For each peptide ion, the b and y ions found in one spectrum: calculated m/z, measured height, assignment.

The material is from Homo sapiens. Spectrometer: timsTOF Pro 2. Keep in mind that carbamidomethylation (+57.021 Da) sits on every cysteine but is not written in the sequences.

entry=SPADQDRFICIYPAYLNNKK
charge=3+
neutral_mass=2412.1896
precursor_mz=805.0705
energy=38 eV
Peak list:
* 371.156|26.1 b(4)
* 389.251|29.9 y(3)
* 459.209|17.9 b(8)++
* 474.269|64.9 y(8)++
* 499.215|27.6 b(5)
* 503.294|53.7 y(4)
* 515.751|17.9 b(9)++
* 555.801|32.1 y(9)++
* 595.767|100.0 b(10)++
* 612.343|11.2 y(10)++
* 616.378|7.5 y(5)
* 652.309|17.2 b(11)++
* 692.358|34.3 y(11)++
* 733.840|11.2 b(12)++
* 770.343|8.2 b(7)
* 779.441|26.1 y(6)
* 850.478|47.8 y(7)
* 899.417|39.6 b(15)++
* 917.411|62.0 b(8)
* 947.531|81.3 y(8)
* 1012.980|48.5 b(17)++
* 1030.495|35.8 b(9)
* 1079.541|12.7 y(17)++
* 1110.594|8.2 y(9)
* 1190.526|35.8 b(10)
* 1223.678|38.1 y(10)
* 1303.610|32.1 b(11)
* 1383.709|16.4 y(11)
* 1466.673|7.5 b(12)
$$$$

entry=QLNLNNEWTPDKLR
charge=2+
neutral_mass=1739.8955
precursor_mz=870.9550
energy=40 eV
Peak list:
* 356.193|68.0 b(3)
* 628.378|58.0 y(5)
* 697.363|42.0 b(6)
* 729.425|100.0 y(6)
* 1272.633|24.0 y(10)
* 1385.717|22.0 y(11)
$$$$

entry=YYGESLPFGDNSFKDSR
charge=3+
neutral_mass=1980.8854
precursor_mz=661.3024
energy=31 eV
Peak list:
* 262.151|6.0 y(2)
* 327.134|12.0 b(2)
* 370.190|13.0 y(6)++
* 384.155|23.4 b(3)
* 505.273|24.5 y(4)
* 513.236|40.2 y(9)++
* 586.770|55.4 y(10)++
* 600.230|13.0 b(5)
* 635.297|100.0 y(11)++
* 652.341|5.4 y(5)
* 691.839|25.5 y(12)++
* 713.314|17.9 b(6)
* 735.355|52.7 y(13)++
* 739.373|7.1 y(6)
* 799.876|20.1 y(14)++
* 828.387|68.5 y(15)++
* 853.416|10.9 y(7)
* 909.918|6.0 y(16)++
* 968.443|33.7 y(8)
* 1025.465|12.5 y(9)
* 1172.533|21.2 y(10)
* 1269.586|14.7 y(11)
$$$$

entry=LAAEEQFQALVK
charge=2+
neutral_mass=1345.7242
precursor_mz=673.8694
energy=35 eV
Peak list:
* 246.181|8.7 y(2)
* 256.166|33.5 b(3)
* 359.265|14.1 y(3)
* 385.208|30.9 b(4)
* 430.302|100.0 y(4)
* 514.251|22.8 b(5)
* 558.361|53.0 y(5)
* 705.429|35.6 y(6)
* 789.378|14.1 b(7)
* 833.488|19.5 y(7)
* 917.436|6.7 b(8)
* 962.531|14.1 y(8)
* 988.473|16.8 b(9)
* 1091.573|15.4 y(9)
* 1101.557|16.1 b(10)
* 1162.610|21.5 y(10)
* 1233.647|6.7 y(11)
$$$$

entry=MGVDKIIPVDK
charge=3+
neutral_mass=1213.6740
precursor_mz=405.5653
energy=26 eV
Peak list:
* 262.140|54.3 y(2)
* 361.208|72.9 y(3)
* 403.165|70.4 b(4)
* 458.261|100.0 y(4)
* 531.260|61.7 b(5)
* 571.345|77.8 y(5)
* 644.344|12.3 b(6)
* 684.429|17.3 y(6)
$$$$

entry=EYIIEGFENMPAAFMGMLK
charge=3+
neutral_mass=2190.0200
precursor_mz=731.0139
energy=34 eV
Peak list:
* 391.237|7.8 y(3)
* 406.197|31.8 b(3)
* 448.259|21.4 y(4)
* 483.251|30.5 y(9)++
* 519.281|13.0 b(4)
* 548.771|7.1 y(10)++
* 579.299|41.6 y(5)
* 648.324|13.6 b(5)
* 705.345|46.8 b(6)
* 726.368|25.3 y(6)
* 797.405|7.1 y(7)
* 852.414|16.2 b(7)
* 868.442|7.1 y(8)
* 965.495|100.0 y(9)
* 1095.499|6.5 b(9)
* 1096.535|30.5 y(10)
* 1210.578|13.6 y(11)
* 1323.593|7.1 b(11)
* 1543.711|7.1 y(14)
$$$$